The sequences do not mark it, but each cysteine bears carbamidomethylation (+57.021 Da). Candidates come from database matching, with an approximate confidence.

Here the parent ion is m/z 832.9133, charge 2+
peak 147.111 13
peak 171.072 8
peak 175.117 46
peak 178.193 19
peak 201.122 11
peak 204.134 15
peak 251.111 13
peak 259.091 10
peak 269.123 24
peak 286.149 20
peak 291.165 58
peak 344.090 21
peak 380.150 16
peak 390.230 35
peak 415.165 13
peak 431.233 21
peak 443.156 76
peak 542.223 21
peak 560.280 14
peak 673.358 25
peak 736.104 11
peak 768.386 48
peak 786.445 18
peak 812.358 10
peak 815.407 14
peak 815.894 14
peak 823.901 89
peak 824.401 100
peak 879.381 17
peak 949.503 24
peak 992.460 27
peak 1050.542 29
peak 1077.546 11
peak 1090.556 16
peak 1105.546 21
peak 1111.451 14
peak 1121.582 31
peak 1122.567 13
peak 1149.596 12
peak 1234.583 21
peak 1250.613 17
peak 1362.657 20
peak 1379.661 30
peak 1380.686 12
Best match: EREEATYLLEQQR
Probability correct: 99%
Theoretical neutral mass: 1663.8166 Da; Error: -2.7 ppm; Matched intensity: 60%; Backbone bonds with an ion: 12 of 12; From protein: Kinesin-like protein KIF1A (KIF1A, Q12756); Organism: Homo sapiens; Measured neutral mass: 1663.812 Da; Order not fixed by the main ion series: none
Interpreted peaks: 175.117 (y1) | 431.233 (y3) | 560.280 (y4) | 673.358 (y5) | 786.445 (y6) | 949.503 (y7) | 1050.542 (y8) | 1121.582 (y9) | 1250.613 (y10) | 1379.661 (y11) | 768.386 (y12^2) | 286.149 (b2) | 879.381 (b7) | 992.460 (b8) | 1105.546 (b9) | 1234.583 (b10) | 1362.657 (b11) | 269.123 (b2-NH3) | 1077.546 (a9) | 823.901 (precursor-H2O^2) | 824.401 (precursor-NH3^2) | 259.091 (int. EE)

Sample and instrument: organism=Homo sapiens. Experimental condition: material: retinal pigment epithelium, organelle-enriched fraction; clinical group: early AMD (Minnesota Grading System stage 2). Proteins were proteolysed with trypsin. Mass spectrometer used: Orbitrap Fusion Lumos.